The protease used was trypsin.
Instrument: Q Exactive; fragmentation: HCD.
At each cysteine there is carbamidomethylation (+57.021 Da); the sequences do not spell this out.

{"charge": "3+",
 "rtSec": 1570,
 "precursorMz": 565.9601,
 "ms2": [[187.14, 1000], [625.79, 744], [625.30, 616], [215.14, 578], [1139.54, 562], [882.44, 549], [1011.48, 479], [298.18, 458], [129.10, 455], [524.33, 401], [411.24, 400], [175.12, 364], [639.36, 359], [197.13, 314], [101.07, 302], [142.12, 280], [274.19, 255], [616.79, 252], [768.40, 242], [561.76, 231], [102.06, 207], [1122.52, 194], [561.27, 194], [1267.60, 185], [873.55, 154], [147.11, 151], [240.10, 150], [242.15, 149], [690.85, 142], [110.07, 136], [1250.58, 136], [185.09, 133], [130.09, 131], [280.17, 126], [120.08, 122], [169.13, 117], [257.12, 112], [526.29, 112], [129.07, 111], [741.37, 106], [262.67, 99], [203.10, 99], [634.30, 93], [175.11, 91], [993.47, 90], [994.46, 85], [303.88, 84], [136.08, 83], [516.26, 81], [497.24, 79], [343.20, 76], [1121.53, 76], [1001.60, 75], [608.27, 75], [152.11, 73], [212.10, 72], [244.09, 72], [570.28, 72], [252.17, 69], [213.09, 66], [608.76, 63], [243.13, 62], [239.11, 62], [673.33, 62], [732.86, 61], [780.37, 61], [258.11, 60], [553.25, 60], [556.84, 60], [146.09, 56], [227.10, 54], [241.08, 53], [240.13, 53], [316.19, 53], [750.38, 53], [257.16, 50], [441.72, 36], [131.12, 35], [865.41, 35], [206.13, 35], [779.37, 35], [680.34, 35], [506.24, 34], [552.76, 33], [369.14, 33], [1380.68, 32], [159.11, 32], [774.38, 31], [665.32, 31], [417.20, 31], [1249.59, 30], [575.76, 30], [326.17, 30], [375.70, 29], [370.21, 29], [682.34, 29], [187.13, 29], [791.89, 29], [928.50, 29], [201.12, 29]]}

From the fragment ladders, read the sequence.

The neutral mass of the precursor (m/z 565.9601, 3+) is 1694.858 Da.

Here is the y series, read from the C-terminus and starting from water plus a proton (19.018):
y1 175.12: +156.10 = R
y2 274.19: +99.07 = V
y3 411.24: +137.05 = H
y4 524.33: +113.09 = L/I
y5 639.36: +115.03 = D
y6 768.40: +129.04 = E
y7 882.44: +114.04 = N
y8 1011.48: +129.04 = E
y9 1139.54: +128.06 = Q
y10 1267.60: +128.06 = Q
y11 1380.68: +113.08 = L/I
Last y ion to whole peptide (MH+): 315.19 = a gap (residues unknown)

Take a proton (1.007) as the start and read the b series from the N-terminus:
b2 215.14: +214.13 = possibly L/I + T (order not shown)
b3 316.19: +101.05 = T

That gives [214.13 Da]TLQQENEDLHVR; these steps do not settle the rest. L stands for leucine or isoleucine, which have the same mass.

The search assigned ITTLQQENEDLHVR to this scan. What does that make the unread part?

214.13 = IT (calculated 214.132)
The peptide's calculated mass is 1694.859 Da.

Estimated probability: 99%
Assignments: imm. Q 101.07, imm. E 102.06, imm. H 110.07, internal TT-CO 175.11, y1 175.12, internal TT-H2O 185.09, a2 187.14, b2-H2O 197.13, internal TT 203.10, y3^2+ 206.13, b2 215.14, internal QE-H2O 240.10, internal LQ 242.15, internal EN 244.09, internal QQ 257.12, y2-NH3 257.16, internal QE 258.11, y4^2+ 262.67, y2 274.19, b3-H2O 298.18, b3 316.19, internal TLQ 343.20, internal LQQ 370.21, y6-H2O^2+ 375.70, y3 411.24, y7^2+ 441.72, y8-H2O^2+ 497.24, y8^2+ 506.24, y4 524.33, y9-H2O^2+ 561.27, y9-NH3^2+ 561.76, y9^2+ 570.28, y10-H2O^2+ 625.30, y10-NH3^2+ 625.79, y10^2+ 634.30, y5 639.36, y11-NH3^2+ 682.34, y11^2+ 690.85, y12-NH3^2+ 732.86, y12^2+ 741.37, y6-H2O 750.38, y6 768.40, y13^2+ 791.89, y7-NH3 865.41, y7 882.44, y8-H2O 993.47, y8-NH3 994.46, y8 1011.48, y9-H2O 1121.53, y9-NH3 1122.52, y9 1139.54, y10-H2O 1249.59, y10-NH3 1250.58, y10 1267.60, y11 1380.68